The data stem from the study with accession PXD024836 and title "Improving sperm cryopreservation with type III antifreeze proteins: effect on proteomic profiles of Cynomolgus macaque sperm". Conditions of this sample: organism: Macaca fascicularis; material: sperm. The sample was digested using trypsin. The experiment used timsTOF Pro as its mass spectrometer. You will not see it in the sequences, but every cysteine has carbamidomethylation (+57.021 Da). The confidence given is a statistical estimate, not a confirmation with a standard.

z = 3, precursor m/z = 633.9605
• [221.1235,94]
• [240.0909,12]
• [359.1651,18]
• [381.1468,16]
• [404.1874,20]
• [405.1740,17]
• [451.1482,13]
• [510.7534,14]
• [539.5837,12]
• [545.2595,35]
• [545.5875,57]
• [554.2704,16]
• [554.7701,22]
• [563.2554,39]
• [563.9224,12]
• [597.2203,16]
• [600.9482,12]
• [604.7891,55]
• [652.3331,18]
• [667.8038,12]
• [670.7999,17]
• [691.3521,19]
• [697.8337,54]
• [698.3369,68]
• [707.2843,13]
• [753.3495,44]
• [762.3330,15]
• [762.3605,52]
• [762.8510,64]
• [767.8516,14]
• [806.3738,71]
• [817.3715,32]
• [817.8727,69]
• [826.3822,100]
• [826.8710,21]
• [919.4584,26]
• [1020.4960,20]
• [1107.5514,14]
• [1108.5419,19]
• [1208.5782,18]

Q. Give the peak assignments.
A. y4 (563.2554) | y5 +K (691.3521) | y6 +D (806.3738) | y7 +L (919.4584) | y8 +T (1020.4960) | y8^2+ (510.7534) | y9 +S (1107.5514) | y9^2+ (554.2704) | y10 +T (1208.5782) | y10^2+ (604.7891) | y11^2+ +W (697.8337) | y12^2+ +E (762.3605) | y13^2+ +Q (826.3822) | y9-H2O^2+ (545.2595) | y12-H2O^2+ (753.3495) | y13-H2O^2+ (817.3715) | y13-NH3^2+ (817.8727) | b3-H2O (359.1651) | a2 (221.1235) | int(FQE) (405.1740) | y11^2+ isotope (698.3369)

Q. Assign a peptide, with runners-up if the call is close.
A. TFQEWTSTLDKDCIR - 0.99

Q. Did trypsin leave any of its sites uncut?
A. 1, C-terminal to K11.

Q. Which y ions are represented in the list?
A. y4, y5, y6, y7, y8, y9, y10, y11, y12 and y13.

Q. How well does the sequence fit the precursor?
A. Calc. m/z 633.9684, error -12.4 ppm.